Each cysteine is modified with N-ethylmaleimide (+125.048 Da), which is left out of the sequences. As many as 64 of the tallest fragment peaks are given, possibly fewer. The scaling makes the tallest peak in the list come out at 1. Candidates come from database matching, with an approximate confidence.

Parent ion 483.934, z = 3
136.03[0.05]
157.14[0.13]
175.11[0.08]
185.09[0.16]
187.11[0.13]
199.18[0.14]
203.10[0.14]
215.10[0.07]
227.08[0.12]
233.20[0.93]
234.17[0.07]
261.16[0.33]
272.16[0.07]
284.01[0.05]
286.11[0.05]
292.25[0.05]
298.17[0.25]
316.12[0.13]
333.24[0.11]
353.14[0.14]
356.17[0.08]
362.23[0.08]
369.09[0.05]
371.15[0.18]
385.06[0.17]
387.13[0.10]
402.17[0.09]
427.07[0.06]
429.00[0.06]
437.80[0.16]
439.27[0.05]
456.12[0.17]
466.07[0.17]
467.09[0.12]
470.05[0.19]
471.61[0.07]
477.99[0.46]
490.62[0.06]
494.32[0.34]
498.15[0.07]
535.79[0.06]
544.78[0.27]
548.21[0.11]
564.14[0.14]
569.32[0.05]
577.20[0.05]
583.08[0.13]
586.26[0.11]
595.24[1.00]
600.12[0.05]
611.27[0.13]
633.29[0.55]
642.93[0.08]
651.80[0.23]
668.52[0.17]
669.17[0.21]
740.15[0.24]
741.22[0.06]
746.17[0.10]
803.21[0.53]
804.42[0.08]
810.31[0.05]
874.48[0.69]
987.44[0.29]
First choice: FLTTLAGYIHWK (99%)
Calculated mass: 1448.7816 Da
Matched intensity: 57%
Bonds covered: 10 of 11
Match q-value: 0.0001
Observed mass: 1448.780 Da
Explained peaks: y2+ = 333.24 | y3+ = 470.05 | y4+ = 583.08 | y5+ = 746.17 | y6+ = 803.21 | y6++ = 402.17 | y7+ = 874.48 | y7++ = 437.80 | y8+ = 987.44 | y8++ = 494.32 | y9++ = 544.78 | y10++ = 595.24 | y11++ = 651.80 | b2+ = 261.16 | b3+ = 362.23 | b7++ = 353.14 | b9++ = 490.62 | y2-NH3+ = 316.12 | y9-H2O++ = 535.79 | y10-H2O++ = 586.26 | a2+ = 233.20 | parent-H2O+++ = 477.99 | Y immonium = 136.03

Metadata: Proteins were subjected to digestion with trypsin. Acquired on Orbitrap Fusion Lumos with HCD. MS2 resolution: low (0.5 m/z tolerance).